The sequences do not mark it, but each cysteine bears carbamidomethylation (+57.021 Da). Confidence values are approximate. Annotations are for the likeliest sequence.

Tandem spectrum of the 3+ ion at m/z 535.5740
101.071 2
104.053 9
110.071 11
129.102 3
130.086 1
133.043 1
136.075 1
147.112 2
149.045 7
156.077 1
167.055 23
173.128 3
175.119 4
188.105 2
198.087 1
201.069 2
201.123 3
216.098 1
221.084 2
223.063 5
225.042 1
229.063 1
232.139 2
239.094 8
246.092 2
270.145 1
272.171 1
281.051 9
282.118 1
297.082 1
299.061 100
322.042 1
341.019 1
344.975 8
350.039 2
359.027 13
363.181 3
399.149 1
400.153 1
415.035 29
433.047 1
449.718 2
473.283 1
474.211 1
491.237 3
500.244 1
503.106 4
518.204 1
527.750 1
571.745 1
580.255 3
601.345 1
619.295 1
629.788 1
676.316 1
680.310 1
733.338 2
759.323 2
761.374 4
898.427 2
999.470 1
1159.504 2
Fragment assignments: {"175.119": "y1 +R", "473.283": "y4 +AIN", "601.345": "y5 +Q", "761.374": "y6 +C", "898.427": "y7 +H", "449.718": "y7++", "999.470": "y8 +T", "500.244": "y8++", "1159.504": "y9 +C", "580.255": "y9++", "629.788": "y10++ +V", "680.310": "y11++ +T", "246.092": "b2 +MN", "491.237": "y8-H2O++", "571.745": "y9-NH3++", "229.063": "b2-NH3", "101.071": "imm Q", "104.053": "imm M", "110.071": "imm H", "133.043": "imm C(cam)"}
First choice: MNTVCTHCQAINR [near certain, 99%]
Calculated mass: 1603.7018 Da; Mass error: -1.0 ppm; Backbone bonds with an ion: 9 of 12; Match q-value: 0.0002; Order not fixed by the main ion series: M1-N2, A10-N12

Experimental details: Proteins were proteolysed with trypsin. Acquisition: HCD on Q Exactive HF.